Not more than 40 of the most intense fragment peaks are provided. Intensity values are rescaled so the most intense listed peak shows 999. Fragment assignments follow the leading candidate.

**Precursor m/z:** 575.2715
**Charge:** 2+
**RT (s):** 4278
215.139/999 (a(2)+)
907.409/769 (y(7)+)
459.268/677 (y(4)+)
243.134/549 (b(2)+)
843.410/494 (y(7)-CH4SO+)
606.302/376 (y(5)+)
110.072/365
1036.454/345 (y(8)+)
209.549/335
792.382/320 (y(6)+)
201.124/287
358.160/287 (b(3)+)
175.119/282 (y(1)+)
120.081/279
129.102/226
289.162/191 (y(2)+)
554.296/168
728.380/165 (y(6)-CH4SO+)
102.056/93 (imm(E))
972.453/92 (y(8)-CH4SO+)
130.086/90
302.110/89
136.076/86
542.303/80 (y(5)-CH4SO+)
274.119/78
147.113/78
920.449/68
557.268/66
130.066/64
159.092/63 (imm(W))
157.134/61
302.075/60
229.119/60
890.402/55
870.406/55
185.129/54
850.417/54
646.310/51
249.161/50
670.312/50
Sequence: IEDWM(+15.99)GINR
Estimated probability: 0.99
Monoisotopic mass: 1148.5284 Da
Mass error: +0.0 ppm
Matched intensity: 67%
Bonds covered: 7 of 8
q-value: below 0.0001
Precursor neutral mass: 1148.528 Da
Order not shown by the fragments: G6-I7

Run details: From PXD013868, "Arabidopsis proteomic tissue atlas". Species: Arabidopsis thaliana. Tissues homogenized, trypsin digested; full proteome fractionated by hydrophilic strong anion exchange (24 fractions), phosphopeptides IMAC-enriched and basic RP fractionated; native SEC (Superose 6, 80 fractions); DDA on Q Exactive HF. Cleavage enzyme: trypsin. MS2 spectra: HCD, acquired on Q Exactive HF.